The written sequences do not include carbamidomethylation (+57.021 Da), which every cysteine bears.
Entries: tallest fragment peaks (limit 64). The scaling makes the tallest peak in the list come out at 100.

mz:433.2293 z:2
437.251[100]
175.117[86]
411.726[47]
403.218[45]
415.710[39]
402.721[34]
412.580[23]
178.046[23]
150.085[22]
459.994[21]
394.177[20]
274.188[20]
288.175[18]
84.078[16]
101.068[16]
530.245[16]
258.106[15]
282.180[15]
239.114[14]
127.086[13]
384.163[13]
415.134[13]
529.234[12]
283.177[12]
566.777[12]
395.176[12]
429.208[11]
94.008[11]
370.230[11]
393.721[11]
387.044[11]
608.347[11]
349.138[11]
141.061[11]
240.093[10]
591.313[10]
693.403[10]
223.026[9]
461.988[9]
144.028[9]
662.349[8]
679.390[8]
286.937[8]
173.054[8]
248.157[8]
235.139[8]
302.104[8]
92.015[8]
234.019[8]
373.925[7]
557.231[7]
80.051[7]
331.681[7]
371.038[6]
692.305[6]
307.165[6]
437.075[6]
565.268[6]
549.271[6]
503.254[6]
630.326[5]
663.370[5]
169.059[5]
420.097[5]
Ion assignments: 169.059 -> b2-H2O, 175.117 -> y1, 258.106 -> b3, 274.188 -> y2, 331.681 -> y5-NH3^2, 429.208 -> b4, 437.251 -> y3, 608.347 -> y4, 662.349 -> y5-NH3, 679.390 -> y5
Candidates, best first:
1. EGAK[Carbamyl]YVR, 90%
Elemental formula: C37H60N12O12
Precursor mass error: -1.5 ppm
Intensity explained: 28%
Order not shown by the fragments: E1-G2

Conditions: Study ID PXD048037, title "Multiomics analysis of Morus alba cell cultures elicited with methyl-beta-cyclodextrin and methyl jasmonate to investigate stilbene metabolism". The sample was sourced from Morus alba. Conditions of this sample: material: suspension culture cells; extract: total protein, phenol extraction, tryptic digest. Digestion: trypsin. MS instrument: 6550 iFunnel Q-TOF LC/MS | fragmentation: CID.